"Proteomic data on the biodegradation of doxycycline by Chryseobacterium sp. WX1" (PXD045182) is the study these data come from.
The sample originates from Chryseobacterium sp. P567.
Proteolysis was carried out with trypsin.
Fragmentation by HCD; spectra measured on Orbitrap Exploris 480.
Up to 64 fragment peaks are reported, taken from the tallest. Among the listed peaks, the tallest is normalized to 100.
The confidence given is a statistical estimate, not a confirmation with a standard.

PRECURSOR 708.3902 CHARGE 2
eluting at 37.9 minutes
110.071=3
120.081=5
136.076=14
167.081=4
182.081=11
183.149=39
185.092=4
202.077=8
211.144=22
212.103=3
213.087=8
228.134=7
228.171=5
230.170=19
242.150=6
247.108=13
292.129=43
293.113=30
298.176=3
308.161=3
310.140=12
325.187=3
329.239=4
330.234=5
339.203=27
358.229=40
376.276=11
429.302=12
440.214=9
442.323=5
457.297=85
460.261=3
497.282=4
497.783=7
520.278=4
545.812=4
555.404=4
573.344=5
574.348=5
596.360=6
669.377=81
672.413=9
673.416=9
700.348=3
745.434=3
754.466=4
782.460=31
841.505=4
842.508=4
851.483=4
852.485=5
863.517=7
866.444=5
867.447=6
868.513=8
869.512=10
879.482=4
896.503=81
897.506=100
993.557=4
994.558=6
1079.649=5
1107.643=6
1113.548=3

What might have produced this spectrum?
1. [TMT6plex]-QVPDINPLQY: 99%

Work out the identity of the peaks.
y1+ at 182.08, y2+ at 310.14, y4+ at 520.28, b1+ at 358.23, b2+ at 457.30, b4+ at 669.38, b5+ at 782.46, b6+ at 896.50, b7+ at 993.56, y2-H2O+ at 292.13, y2-NH3+ at 293.11, b6-NH3+ at 879.48, a1+ at 330.23, a2+ at 429.30, a5+ at 754.47, a6+ at 868.51, internal-PL-CO at 183.15, internal-PD-CO at 185.09, internal-PL at 211.14, internal-NP at 212.10, internal-PD at 213.09, internal-IN at 228.13, internal-LQ at 242.15, internal-INP at 325.19, internal-PLQ at 339.20, internal-PDIN at 440.21, imm(Y) at 136.08, tag ion at 230.17